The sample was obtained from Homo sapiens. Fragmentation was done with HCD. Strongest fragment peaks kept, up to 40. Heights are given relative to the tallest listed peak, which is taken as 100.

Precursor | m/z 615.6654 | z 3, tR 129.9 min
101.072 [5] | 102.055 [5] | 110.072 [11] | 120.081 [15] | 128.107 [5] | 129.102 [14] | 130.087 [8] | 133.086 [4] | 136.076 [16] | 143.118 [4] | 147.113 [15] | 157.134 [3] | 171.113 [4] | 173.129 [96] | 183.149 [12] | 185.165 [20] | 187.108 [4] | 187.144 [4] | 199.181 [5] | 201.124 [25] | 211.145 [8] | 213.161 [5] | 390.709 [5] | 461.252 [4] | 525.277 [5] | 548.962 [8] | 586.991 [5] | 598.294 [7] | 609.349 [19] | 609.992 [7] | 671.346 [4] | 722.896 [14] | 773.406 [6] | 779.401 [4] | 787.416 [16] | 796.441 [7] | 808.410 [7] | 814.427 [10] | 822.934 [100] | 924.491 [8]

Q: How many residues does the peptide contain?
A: Peptide length = 15 residues.

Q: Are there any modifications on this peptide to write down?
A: Nope.

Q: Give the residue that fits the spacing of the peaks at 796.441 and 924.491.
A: Observed difference: 128.050. Matching residue: glutamine (Q). Residue mass: 128.059.

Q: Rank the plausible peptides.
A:
1. SIAENRHLQFERFVV, very high, 99%

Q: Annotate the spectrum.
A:
- immonium Q, 101.072
- immonium E, 102.055
- immonium H, 110.072
- immonium F, 120.081
- a2, 173.129
- b2, 201.124
- b8^2, 461.252
- b9^2, 525.277
- y13^3, 548.962
- parent-NH3^3, 609.992
- b6, 671.346
- y11^2, 722.896
- y6-NH3, 779.401
- y12^2, 787.416
- y6, 796.441
- b7, 808.410
- y13-NH3^2, 814.427
- y13^2, 822.934
- y7, 924.491